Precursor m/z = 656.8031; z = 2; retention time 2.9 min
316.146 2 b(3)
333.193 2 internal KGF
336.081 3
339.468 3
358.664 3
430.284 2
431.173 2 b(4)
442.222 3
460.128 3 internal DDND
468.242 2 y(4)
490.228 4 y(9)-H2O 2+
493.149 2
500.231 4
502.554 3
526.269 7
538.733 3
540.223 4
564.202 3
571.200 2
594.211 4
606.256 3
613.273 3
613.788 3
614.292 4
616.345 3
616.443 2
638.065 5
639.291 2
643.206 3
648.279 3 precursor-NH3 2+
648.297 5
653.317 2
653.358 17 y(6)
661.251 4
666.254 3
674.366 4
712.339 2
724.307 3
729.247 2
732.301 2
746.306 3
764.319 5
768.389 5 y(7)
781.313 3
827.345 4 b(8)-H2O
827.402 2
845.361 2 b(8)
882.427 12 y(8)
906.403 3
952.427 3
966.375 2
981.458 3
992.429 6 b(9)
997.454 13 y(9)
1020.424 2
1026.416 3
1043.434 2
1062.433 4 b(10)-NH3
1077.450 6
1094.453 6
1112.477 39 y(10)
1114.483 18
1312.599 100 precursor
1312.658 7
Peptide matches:
* SLDDNDKGFSSK (confidence 99%)
Formula: C54H85N15O23 | Matched intensity: 57% | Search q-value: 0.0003 | Order not shown by the fragments: S1-L2, K7-G8, S10-K12

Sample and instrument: Digestion enzyme: trypsin.